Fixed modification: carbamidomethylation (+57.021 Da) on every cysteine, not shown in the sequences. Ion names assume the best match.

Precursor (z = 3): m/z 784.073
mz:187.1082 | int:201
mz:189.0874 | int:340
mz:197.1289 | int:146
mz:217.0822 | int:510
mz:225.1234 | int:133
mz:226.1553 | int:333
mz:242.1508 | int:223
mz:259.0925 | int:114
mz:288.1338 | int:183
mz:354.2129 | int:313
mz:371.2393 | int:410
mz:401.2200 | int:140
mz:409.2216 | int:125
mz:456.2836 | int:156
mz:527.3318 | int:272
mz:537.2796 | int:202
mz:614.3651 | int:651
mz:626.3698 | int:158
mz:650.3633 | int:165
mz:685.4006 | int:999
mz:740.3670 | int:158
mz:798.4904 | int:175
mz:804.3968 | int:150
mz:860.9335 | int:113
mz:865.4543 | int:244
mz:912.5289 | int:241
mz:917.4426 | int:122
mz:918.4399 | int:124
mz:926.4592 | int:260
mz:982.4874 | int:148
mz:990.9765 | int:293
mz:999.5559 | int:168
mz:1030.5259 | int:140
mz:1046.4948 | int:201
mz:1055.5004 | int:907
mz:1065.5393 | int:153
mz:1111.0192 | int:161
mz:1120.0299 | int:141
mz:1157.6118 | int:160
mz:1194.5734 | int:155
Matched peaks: 371.2393: y3 +PVR, 527.3318: y5 +GV, 614.3651: y6 +S, 685.4006: y7 +A, 798.4904: y8 +L, 912.5289: y9 +N, 999.5559: y10 +S, 217.0822: b2 +SE, 917.4426: b8, 1030.5259: b9 +I, 354.2129: y3-NH3, 189.0874: a2, 197.1289: internal VP, 226.1553: internal PK, 288.1338: internal PW(kyn), 401.2200: internal PW(kyn)I, 626.3698: internal PKPW(kyn)I, 918.4399: b8 M+1
Candidate peptides:
- SETSPKPW(kyn)IYGTSNLASGVPVR [0.80]
Observed mass: 2349.197 Da

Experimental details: Digestion enzyme: trypsin. Tandem mass spectra were obtained on Q Exactive by means of HCD fragmentation.